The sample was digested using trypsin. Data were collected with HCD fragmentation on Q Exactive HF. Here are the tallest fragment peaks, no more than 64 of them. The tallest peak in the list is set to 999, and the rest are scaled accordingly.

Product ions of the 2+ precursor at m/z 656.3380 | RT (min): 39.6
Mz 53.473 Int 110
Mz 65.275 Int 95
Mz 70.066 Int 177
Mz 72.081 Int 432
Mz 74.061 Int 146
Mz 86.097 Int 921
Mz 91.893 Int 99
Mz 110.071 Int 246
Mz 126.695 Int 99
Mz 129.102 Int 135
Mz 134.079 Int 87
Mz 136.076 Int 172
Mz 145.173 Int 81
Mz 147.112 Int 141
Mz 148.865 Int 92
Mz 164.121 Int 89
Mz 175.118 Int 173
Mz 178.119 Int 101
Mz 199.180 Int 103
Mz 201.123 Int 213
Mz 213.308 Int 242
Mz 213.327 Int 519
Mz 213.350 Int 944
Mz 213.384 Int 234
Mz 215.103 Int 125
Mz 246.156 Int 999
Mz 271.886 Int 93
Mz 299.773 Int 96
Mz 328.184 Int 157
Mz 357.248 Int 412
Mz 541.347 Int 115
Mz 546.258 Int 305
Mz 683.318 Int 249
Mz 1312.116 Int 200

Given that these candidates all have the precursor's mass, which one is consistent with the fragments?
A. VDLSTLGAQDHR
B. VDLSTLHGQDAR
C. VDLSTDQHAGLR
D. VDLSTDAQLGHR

Answer: B
Tally of matched b and y ions: 4 for A, 6 for B, 3 for C and 3 for D.

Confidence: 99%
Peak labels:
- y1, 175.118
- y2, 246.156
- y5, 546.258
- y6, 683.318
- b2, 215.103
- b3, 328.184
- internal LS, 201.123
- imm(V), 72.081
- imm(T), 74.061
- imm(L/I), 86.097
- imm(H), 110.071